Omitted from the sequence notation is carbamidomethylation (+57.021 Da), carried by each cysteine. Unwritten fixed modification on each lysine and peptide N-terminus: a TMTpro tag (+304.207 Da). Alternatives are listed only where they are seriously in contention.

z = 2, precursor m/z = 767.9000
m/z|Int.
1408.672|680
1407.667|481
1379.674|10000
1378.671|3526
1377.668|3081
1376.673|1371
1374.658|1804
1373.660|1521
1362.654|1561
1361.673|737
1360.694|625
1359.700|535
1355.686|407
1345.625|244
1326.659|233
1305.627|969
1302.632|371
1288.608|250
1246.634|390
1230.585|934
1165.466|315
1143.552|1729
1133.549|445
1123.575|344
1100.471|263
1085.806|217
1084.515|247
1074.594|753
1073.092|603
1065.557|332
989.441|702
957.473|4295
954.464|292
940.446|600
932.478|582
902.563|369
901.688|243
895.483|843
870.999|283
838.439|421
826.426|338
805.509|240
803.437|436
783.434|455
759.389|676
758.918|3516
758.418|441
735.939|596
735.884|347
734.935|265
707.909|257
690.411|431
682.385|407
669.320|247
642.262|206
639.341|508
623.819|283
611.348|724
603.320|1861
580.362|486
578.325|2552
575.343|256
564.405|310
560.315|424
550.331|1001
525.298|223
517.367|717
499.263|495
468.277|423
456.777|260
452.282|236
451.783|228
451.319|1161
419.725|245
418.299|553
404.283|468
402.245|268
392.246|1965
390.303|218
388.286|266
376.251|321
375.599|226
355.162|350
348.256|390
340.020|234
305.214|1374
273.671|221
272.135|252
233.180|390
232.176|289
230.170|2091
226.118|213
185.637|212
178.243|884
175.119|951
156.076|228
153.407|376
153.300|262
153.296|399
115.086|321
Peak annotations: {"175.119": "y1", "402.245": "y3", "603.320": "y5", "957.473": "y8", "1143.552": "y9", "392.246": "b1", "578.325": "b2", "803.437": "b4", "932.478": "b5", "1133.549": "b7", "1246.634": "b8", "272.135": "y2-NH3", "499.263": "y4-NH3", "940.446": "y8-NH3", "560.315": "b2-H2O", "550.331": "a2", "759.389": "prec-NH3++", "355.162": "internal PQE", "669.320": "internal PQESNL", "305.214": "whole tag"}
What it could be:
1) SWPQESNLNR: secure
Theoretical neutral mass: 1533.7860 Da
Backbone bonds with an ion: 7 of 9
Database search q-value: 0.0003
Source protein: Condensin-2 complex subunit D3 (NCAPD3, P42695)
Position in protein: 150-159
Species: Homo sapiens
Measured neutral mass: 1533.785 Da

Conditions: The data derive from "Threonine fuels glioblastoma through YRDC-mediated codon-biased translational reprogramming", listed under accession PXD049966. Source species: Homo sapiens. Experimental condition: strain: GSC456; material: glioblastoma stem cells; health: glioblastoma; fraction: 04. Proteins were proteolysed with trypsin. Spectra were acquired by HCD fragmentation; the instrument was Orbitrap Fusion Lumos.